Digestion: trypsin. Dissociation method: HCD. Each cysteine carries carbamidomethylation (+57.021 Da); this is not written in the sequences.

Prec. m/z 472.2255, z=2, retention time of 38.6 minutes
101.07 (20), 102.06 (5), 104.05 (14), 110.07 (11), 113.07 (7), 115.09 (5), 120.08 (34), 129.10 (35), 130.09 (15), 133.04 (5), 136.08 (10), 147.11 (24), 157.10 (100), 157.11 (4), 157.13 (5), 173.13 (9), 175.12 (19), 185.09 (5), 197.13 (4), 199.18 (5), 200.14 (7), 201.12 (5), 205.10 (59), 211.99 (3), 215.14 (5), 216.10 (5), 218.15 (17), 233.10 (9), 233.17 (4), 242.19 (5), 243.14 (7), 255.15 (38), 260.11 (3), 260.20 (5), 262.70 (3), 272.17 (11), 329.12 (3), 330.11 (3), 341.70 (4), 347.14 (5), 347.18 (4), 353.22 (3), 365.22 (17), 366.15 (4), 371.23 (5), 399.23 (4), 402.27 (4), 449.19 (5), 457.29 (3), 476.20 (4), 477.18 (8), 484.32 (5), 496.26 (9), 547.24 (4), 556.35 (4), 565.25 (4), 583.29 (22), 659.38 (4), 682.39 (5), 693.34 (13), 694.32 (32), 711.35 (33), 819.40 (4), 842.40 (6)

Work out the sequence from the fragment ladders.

The precursor at m/z 472.2255 with charge 2+ has a neutral mass of 942.436 Da.

From a start of water plus a proton (19.018), the y ions read from the C-terminal end:
y1 147.11: +128.09 = K
y2 218.15: +71.04 = A
y3 365.22: +147.07 = F
y4 496.26: +131.04 = M
y5 583.29: +87.03 = S
y6 711.35: +128.06 = Q
y7 842.40: +131.05 = M
Beyond the last y ion, up to the whole peptide (MH+): 101.04 = T

Result: TMQSMFAK, 942.430 Da (calculated).

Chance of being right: 99%
Fragment assignments: immonium Q 101.07, immonium M 104.05, immonium F 120.08, y1-18 129.10, y1-17 130.09, y1 147.11, y2-18 200.14, y2-17 201.12, a2 205.10, int(QS) 216.10, y2 218.15, b2 233.10, int(MQ) 260.11, int(MQS) 347.14, y6-18^2 347.18, y3 365.22, int(SMF) 366.15, y4 496.26, y5 583.29, y6-18 693.34, y6-17 694.32, y6 711.35, y7 842.40